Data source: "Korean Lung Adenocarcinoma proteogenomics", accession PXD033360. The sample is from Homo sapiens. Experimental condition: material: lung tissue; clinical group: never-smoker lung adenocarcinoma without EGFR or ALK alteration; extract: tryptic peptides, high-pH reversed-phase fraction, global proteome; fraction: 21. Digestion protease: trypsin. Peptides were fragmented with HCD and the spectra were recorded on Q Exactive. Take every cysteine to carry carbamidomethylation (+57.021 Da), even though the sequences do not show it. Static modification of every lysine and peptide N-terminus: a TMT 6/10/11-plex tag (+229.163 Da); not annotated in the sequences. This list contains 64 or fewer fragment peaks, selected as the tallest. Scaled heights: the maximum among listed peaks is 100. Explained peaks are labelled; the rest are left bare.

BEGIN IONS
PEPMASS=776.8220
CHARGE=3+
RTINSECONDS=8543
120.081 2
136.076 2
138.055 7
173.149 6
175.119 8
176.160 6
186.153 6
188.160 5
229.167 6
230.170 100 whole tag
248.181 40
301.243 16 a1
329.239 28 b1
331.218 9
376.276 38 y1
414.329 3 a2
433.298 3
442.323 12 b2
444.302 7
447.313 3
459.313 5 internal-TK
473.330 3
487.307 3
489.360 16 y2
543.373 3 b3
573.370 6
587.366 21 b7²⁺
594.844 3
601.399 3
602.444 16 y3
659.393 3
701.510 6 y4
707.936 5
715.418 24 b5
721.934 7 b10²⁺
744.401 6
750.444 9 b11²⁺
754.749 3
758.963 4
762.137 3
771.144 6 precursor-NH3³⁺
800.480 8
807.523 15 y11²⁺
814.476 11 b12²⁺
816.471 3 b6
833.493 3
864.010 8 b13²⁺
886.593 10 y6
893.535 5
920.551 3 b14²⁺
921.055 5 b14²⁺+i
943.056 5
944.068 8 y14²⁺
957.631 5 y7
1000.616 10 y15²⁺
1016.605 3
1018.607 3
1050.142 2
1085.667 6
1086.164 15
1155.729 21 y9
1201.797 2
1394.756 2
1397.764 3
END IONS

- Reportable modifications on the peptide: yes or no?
  No, none to report.

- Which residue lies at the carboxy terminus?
  Lysine (K).

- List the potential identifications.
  {"VITGDTKPTAGQVLLK": "confident"}

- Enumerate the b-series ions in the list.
  b1, b2, b3, b5, b6, b7, b10, b11, b12, b13 and b14.

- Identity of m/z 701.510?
  mz=701.510; ion=y4; description=the last 4 residues (VLLK), charge 1+

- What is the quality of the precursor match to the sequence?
  The theoretical m/z is 776.8205, which gives an error of +1.9 ppm.

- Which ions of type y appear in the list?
  y1, y2, y3, y4, y6, y7, y9, y11, y14 and y15.